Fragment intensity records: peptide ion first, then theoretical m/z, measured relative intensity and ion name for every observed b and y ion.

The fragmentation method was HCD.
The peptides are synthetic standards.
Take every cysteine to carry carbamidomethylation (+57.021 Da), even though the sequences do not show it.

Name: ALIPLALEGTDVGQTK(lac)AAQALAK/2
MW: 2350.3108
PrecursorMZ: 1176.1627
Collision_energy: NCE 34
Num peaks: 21
147.113 36 y1
185.128 93 b2
218.150 36 y2
298.213 21 b3
331.234 20 y3
395.265 100 b4
402.271 50 y4
508.349 12 b5
530.330 44 y5
579.386 56 b6
601.367 57 y6
672.404 61 y7
872.520 30 y8
973.568 45 y9
1158.648 67 y11
1257.716 46 y12
1372.743 30 y13
1473.791 13 y14
1530.812 49 y15
1659.855 36 y16
1772.939 13 y17

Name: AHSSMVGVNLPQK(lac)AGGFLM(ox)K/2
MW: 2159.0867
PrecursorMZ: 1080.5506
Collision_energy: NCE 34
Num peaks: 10
147.113 40 y1
209.103 100 b2
294.148 21 y2
296.135 36 b3
383.167 15 b4
514.208 22 b5
613.276 24 b6
670.298 25 b7
769.366 21 b8
1164.608 24 y10

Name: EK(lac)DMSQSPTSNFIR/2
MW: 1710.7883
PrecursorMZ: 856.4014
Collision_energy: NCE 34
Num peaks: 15
175.119 41 y1
288.203 15 y2
330.166 18 b2
435.271 12 y3
445.193 31 b3
549.314 6 y4
576.233 4 b4
636.346 11 y5
737.394 9 y6
834.447 100 y7
921.479 83 y8
1049.537 38 y9
1136.569 59 y10
1267.610 27 y11
1382.637 42 y12